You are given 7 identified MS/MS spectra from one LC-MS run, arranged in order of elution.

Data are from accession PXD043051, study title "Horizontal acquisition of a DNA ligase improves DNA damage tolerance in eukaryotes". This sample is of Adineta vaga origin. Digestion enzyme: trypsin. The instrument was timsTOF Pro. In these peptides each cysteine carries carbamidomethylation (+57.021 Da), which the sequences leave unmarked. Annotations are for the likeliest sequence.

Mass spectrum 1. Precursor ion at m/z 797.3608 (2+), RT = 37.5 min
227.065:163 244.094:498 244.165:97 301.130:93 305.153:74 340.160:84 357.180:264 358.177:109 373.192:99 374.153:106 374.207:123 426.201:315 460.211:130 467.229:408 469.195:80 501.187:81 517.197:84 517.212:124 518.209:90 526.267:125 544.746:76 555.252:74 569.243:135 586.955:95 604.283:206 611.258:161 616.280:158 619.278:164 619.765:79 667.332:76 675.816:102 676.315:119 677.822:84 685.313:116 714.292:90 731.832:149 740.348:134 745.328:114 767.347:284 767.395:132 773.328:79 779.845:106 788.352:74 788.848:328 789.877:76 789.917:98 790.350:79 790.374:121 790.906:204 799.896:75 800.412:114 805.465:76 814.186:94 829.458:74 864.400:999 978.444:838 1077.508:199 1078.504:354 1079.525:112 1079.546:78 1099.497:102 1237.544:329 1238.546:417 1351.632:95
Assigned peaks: y6 at 864.400; y7 at 978.444; b2 at 244.094; y9 iso1 at 1238.546; y3 at 467.229; y9 at 1237.544; parent-NH3++ at 788.848; y5 at 767.347; b3 at 357.180; y4 at 604.283; y8 at 1077.508; y9++ at 619.278; b2-NH3 at 227.065; b5 at 616.280; b4 at 517.212; y10++ iso1 at 676.315; y10++ at 675.816; internal ICV at 373.192; internal YH at 301.130; b9-H2O++ at 555.252; parent-H2O++ at 788.352
Peptide: DQICVNPYHYER (secure)

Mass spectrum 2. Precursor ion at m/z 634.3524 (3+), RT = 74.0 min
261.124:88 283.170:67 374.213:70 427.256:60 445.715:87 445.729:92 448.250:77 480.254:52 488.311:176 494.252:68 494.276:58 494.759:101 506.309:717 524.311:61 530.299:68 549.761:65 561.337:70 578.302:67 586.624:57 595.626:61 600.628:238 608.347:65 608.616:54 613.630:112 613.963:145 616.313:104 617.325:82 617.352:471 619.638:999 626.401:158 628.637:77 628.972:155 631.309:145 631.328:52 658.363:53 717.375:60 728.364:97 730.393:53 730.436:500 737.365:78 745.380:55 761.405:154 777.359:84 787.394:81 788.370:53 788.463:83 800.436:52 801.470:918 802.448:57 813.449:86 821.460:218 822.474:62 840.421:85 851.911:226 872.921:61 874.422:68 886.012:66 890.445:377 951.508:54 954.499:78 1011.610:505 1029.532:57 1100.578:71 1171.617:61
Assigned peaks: y7 at 801.470; y9++ at 506.309; y9 at 1011.610; y6 at 730.436; y5 at 617.352; b7 at 890.445; y14++ at 821.460; y4 at 488.311; b6 at 761.405; internal PYIQE at 631.309; b5-NH3 at 616.313; internal PYIQEP at 728.364; b7++ at 445.729; internal PY at 261.124; b9 at 1100.578; b8++ at 494.252; internal PLALE at 524.311; b10 at 1171.617; internal LALE at 427.256
Peptide: MKPYIQEPLALELIDK (secure)

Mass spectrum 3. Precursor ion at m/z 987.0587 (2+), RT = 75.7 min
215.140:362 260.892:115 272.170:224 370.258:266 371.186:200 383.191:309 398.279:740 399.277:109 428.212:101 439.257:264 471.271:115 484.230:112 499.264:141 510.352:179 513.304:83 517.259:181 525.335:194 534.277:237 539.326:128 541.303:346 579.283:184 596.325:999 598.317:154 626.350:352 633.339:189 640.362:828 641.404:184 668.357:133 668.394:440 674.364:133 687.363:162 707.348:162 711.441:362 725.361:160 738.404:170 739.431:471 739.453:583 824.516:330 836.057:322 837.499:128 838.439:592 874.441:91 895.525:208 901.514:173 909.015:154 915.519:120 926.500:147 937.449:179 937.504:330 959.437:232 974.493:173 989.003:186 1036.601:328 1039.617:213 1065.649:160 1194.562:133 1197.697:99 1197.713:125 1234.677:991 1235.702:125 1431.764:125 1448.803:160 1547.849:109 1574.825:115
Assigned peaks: y5 at 596.325; y11 at 1234.677; b7 at 640.362; y7 at 838.439; b8 at 739.431; a8 at 711.441; y8 at 937.504; b11 at 1036.601; internal VLEP at 439.257; b6 at 525.335; y5-NH3 at 579.283; y6-H2O at 707.348; y6 at 725.361; y13 at 1448.803; y17++ at 909.015; y4 at 499.264; y13-NH3 at 1431.764; y14 at 1547.849
Peptide: GVVGIVDVPSIVLEPTHNK (secure)

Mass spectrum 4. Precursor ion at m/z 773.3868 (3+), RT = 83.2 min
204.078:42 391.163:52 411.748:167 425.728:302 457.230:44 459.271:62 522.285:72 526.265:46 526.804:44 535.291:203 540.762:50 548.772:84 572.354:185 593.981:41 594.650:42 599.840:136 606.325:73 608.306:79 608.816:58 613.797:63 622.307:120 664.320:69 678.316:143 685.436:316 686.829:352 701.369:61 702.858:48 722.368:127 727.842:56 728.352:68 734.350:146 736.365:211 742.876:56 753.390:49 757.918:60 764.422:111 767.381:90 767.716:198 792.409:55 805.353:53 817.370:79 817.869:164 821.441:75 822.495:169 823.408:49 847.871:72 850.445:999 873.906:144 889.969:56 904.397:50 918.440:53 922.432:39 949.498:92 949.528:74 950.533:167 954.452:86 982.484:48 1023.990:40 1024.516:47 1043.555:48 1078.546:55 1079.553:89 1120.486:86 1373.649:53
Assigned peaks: y6 at 685.436; parent-NH3+++ at 767.716; y5 at 572.354; y7 at 822.495; y7++ at 411.748; b15++ at 873.906; parent-H2O+++ at 767.381; b14++ at 817.370; y14++ at 821.441; y4 at 459.271; y15++ at 889.969; b8 at 918.440; b7 at 805.353
Peptide: (pyro)-QLEADHQITDFSQHIINIGR (probable)

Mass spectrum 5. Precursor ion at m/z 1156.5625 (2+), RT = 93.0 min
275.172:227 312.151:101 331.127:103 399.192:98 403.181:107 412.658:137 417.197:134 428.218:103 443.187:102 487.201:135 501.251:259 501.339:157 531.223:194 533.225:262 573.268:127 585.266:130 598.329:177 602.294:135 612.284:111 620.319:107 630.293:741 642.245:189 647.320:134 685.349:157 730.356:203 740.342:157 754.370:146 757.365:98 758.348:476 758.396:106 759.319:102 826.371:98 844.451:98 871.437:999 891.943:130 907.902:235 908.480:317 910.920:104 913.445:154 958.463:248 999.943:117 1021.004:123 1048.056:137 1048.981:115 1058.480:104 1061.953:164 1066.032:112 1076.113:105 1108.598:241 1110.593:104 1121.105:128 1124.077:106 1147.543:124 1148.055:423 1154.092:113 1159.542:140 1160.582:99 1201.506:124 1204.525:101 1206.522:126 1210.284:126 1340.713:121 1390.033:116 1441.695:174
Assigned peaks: b8 at 871.437; b6 at 630.293; b7 at 758.348; parent-NH3++ at 1148.055; y8 at 908.480; b9 at 958.463; y10 at 1108.598; y3 at 275.172; a7 at 730.356; b5 at 531.223; y13 at 1441.695; y5 at 501.339; b7-H2O at 740.342; a6 at 602.294; parent-H2O++ at 1147.543; b6-H2O at 612.284; y11++ at 620.319; internal AEVQ at 428.218; b11 at 1204.525
Peptide: WSGAEVQISDMSLEDYILGAK (secure)

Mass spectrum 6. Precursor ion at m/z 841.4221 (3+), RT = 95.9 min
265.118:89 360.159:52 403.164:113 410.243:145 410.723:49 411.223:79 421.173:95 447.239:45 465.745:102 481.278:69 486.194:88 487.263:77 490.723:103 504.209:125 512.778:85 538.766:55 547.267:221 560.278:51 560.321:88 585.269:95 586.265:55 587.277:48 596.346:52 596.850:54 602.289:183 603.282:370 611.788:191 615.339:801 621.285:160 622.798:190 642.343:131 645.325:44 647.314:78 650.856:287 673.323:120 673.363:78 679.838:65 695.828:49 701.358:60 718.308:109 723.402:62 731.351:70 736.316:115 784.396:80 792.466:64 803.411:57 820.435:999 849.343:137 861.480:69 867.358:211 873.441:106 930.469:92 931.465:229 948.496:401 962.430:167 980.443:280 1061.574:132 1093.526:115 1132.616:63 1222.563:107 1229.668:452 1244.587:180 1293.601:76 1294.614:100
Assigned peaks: y6 at 820.435; y10++ at 615.339; y10 at 1229.668; y7 at 948.496; b5-H2O at 603.282; y11++ at 650.856; b8 at 980.443; y7-NH3 at 931.465; b7 at 867.358; b8-H2O at 962.430; b5 at 621.285; internal PAIQ at 410.243; b7-H2O at 849.343; y8 at 1061.574; y11-NH3++ at 642.343; b4-H2O at 504.209; b6 at 736.316; b9 at 1093.526; b3-H2O at 403.164; b6-H2O at 718.308; b10 at 1222.563; b11 iso1 at 1294.614; b3 at 421.173; a2 at 265.118; y4 at 560.321; internal LEAP at 411.223; b11 at 1293.601; y9 at 1132.616; y6-NH3 at 803.411; internal DML at 360.159; y6++ at 410.723; y3 at 447.239
Peptide: EYQTVDMLLEAPAIQPYLNWK (secure)

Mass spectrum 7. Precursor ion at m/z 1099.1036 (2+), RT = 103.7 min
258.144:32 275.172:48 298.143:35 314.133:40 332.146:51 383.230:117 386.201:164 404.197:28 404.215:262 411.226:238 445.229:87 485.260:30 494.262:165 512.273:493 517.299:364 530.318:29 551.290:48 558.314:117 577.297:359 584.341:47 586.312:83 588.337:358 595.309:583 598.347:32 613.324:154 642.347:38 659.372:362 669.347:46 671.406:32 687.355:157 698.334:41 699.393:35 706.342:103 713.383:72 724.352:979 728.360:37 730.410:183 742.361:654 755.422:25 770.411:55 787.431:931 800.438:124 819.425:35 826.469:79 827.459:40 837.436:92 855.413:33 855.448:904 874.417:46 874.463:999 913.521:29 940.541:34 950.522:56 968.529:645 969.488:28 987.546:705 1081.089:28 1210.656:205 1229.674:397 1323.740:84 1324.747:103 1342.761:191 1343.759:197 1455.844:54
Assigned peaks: y9 at 874.463; b7-H2O at 724.352; y8 at 787.431; b8 at 855.448; y10 at 987.546; b7 at 742.361; b9 at 968.529; b6-H2O at 595.309; b5 at 512.273; y12 at 1229.674; y4 at 517.299; y6 at 659.372; y5 at 588.337; y3 at 404.215; b4 at 411.226; b11 at 1210.656; y13 iso1 at 1343.759; y13 at 1342.761; y7 at 730.410; b5-H2O at 494.262; y3-H2O at 386.201; b6 at 613.324; a4 at 383.230; y13-H2O at 1324.747; b8-H2O at 837.436; internal ITTE at 445.229; b12 at 1323.740; y7-NH3 at 713.383; y8-NH3 at 770.411; y14 at 1455.844; internal TTE at 332.146; y2 at 275.172; internal TTE-H2O at 314.133; y6-NH3 at 642.347; b3 at 298.143; a9 at 940.541; y2-NH3 at 258.144; internal ELIE at 485.260
Peptide: (pyro)-QSVITTELIEIISGAAALEQK (secure)